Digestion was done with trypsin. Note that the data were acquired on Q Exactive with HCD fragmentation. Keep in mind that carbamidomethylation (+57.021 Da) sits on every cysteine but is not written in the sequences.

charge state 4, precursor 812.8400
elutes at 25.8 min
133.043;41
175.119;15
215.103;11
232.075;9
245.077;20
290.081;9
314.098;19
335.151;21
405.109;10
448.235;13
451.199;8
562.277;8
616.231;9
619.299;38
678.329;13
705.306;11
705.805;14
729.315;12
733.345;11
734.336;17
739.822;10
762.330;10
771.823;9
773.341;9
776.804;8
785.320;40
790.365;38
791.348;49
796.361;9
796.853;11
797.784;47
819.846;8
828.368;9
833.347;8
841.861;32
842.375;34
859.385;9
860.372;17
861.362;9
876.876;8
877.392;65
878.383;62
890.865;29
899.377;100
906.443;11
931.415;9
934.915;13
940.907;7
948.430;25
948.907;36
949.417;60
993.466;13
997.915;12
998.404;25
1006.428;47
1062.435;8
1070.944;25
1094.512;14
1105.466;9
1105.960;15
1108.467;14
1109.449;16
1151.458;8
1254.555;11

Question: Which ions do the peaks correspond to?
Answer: 133.04 (a(1)); 175.12 (y(1)); 215.10 (internal DV); 232.08 (internal CA); 245.08 (internal DE); 290.08 (internal EC); 335.15 (y(2)); 405.11 (internal DEC); 448.24 (y(3)); 562.28 (y(4)); 616.23 (b(5)); 619.30 (y(5)); 705.31 (b(12)++); 705.81 (b(12)++ M+1); 729.32 (b(6)); 733.35 (y(6)); 773.34 (y(7)-NH3); 776.80 (b(13)-NH3++); 785.32 (b(13)++); 790.37 (y(7)); 833.35 (b(14)-NH3++); 841.86 (b(14)++); 859.39 (y(8)-H2O); 860.37 (y(8)-NH3); 877.39 (y(8)); 878.38 (y(23)+++); 890.87 (b(15)-NH3++); 899.38 (b(15)++); 931.42 (y(9)-NH3); 948.43 (y(9)); 948.91 (b(16)++); 949.42 (b(16)++ M+1); 997.92 (b(17)-NH3++); 1006.43 (b(17)++); 1062.44 (b(18)-NH3++); 1070.94 (b(18)++); 1108.47 (y(10)); 1151.46 (y(20)-H2O++)

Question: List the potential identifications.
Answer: CNHGFILSHNNDCIDVDECASGNGNLCR, secure, 99%

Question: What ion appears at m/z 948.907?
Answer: The peak at m/z 948.907 belongs to b(16)++, i.e. the first 16 residues (CNHGFILSHNNDCIDV), charge 2+.

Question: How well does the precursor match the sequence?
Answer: The expected m/z is 812.8395, making the error +0.6 ppm.

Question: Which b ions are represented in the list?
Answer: b5, b6, b12, b13, b14, b15, b16, b17 and b18.

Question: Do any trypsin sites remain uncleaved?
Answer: None were missed.